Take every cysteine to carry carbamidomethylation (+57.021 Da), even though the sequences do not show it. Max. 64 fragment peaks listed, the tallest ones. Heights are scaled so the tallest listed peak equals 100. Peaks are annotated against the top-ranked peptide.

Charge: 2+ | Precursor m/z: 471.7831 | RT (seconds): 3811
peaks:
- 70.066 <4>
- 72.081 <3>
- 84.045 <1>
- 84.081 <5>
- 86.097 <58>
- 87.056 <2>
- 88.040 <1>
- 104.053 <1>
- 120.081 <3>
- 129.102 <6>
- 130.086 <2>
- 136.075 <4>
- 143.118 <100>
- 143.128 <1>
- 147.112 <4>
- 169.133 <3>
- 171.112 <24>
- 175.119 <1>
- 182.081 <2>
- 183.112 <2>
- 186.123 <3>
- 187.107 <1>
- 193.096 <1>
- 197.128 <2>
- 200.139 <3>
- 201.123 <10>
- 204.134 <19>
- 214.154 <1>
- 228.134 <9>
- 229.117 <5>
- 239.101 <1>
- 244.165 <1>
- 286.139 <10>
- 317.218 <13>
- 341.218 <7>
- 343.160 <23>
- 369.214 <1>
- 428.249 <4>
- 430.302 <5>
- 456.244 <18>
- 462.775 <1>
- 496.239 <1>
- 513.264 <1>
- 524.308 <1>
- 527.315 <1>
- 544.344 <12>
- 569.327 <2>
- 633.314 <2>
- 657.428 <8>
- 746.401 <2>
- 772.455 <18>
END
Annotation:
147.112,y1 +K
204.134,y2 +G
317.218,y3 +I
430.302,y4 +L
544.344,y5 +N
657.428,y6 +I
772.455,y7 +D
171.112,b2 +GL
286.139,b3 +D
513.264,b5 +IN
129.102,y1-H2O
130.086,y1-NH3
186.123,y2-H2O
187.107,y2-NH3
527.315,y5-NH3
496.239,b5-NH3
143.118,a2
462.775,precursor-H2O^2
200.139,int. IN-CO
201.123,int. LD-CO
228.134,int. IN
229.117,int. LD
341.218,int. INL
343.160,int. DIN
456.244,int. LDIN
84.081,immonium K-NH3
86.097,immonium L/I
87.056,immonium N
88.040,immonium D
Suggested sequence: GLDINLIGK 99%
Mods: none; Formula: C42H75N11O13; Explained intensity: 90%; Backbone bonds with an ion: 7 of 8; From protein: Na(+)-translocating NADH-quinone reductase subunit A (nqrA, D8DWC1); Location: 10-18; Taxon: Segatella baroniae; Order not shown by the fragments: G1-L2

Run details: This one is from Segatella baroniae B14. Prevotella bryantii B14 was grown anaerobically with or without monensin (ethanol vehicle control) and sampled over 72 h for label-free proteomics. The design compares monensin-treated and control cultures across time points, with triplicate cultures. The sample: strain: B14; material: cells; medium: M2-B. Enzyme: trypsin. MS/MS on Q Exactive HF, fragmentation by HCD.